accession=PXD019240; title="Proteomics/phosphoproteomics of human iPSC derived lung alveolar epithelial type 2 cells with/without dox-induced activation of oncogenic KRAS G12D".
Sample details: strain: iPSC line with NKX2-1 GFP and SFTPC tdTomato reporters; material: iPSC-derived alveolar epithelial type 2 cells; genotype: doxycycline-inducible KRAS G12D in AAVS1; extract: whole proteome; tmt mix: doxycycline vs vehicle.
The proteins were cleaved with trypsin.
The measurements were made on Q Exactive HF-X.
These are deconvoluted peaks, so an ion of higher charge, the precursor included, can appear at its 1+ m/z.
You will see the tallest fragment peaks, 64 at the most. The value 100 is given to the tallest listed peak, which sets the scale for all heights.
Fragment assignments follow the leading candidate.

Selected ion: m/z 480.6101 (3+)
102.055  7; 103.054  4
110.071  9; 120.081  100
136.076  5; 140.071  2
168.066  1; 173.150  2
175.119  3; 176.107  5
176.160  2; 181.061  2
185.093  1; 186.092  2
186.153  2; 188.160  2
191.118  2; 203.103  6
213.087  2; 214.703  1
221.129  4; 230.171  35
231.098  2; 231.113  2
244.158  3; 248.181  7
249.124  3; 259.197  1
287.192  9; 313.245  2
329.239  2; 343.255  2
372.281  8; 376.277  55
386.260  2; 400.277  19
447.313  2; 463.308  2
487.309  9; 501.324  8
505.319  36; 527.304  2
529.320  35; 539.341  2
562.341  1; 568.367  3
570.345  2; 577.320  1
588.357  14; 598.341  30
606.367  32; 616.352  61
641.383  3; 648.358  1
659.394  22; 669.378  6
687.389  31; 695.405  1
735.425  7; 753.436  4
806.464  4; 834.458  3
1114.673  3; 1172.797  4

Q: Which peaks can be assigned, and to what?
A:
* 120.08 = immonium F
* 616.35 = b4
* 376.28 = y1
* 505.32 = y2
* 529.32 = b3
* 230.17 = intact tag
* 606.37 = y3
* 687.39 = b5
* 598.34 = b4-H2O
* 659.39 = a5
* 400.28 = b2
* 588.36 = y3-H2O
* 487.31 = y2-H2O
* 287.19 = b1
* 372.28 = a2
* 501.32 = a3
* 102.06 = immonium E
* 735.43 = y4-H2O
* 203.10 = internal TE-CO
* 669.38 = b5-H2O
* 753.44 = y4
* 221.13 = internal FT-CO
* 806.46 = y5-H2O
* 244.16 = y2-H2O++
* 834.46 = b6
* 249.12 = internal FT
* 231.11 = internal FT-H2O
* 213.09 = internal TE-H2O
* 231.10 = internal TE
* 259.20 = a1
* 577.32 = y8++

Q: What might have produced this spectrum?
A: (+229.16)-GLESAFTEK(+229.16)
Confidence in the match: very strong

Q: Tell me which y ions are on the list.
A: y1, y2, y3, y4 and y8.

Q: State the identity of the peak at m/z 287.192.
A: The ion observed at m/z 287.192 is b1. It represents the first residue (G), charge 1+.